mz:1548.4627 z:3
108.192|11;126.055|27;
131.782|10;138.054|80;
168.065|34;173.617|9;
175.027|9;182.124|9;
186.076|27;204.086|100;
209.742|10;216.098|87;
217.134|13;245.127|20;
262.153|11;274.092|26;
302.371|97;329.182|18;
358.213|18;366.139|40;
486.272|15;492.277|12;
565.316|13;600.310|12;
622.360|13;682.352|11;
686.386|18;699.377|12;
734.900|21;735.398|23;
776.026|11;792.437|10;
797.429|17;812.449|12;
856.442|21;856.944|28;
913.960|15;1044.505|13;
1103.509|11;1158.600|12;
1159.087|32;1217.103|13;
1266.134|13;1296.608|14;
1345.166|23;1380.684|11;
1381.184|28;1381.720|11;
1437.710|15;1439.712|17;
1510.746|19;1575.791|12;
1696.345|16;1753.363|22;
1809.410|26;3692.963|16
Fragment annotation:
565.32: y9^2
734.90: y12^2 +PEL
856.44: y14^2 +EN
913.96: y15^2 +D
1158.60: y19^2
216.10: b2 +TN
329.18: b3 +I
686.39: b6 +PFL
797.43: b7-17
735.40: y12^2 isotope
856.94: y14^2 isotope
1159.09: y19^2 isotope
Top hit: TNIPFLQNVLNNQQFLAGTVDTQFIDENPELFQLRPAQNR
How sure: 60%
Neutral mass: 4642.366 Da

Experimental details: The study's record names Mus musculus and Rattus norvegicus. Sample conditions: material: brain membrane fraction; treatment: none (input membranes); method: Q Exactive HF-X, HCD top25. The protein sample was treated with trypsin for digestion. Fragmentation by HCD.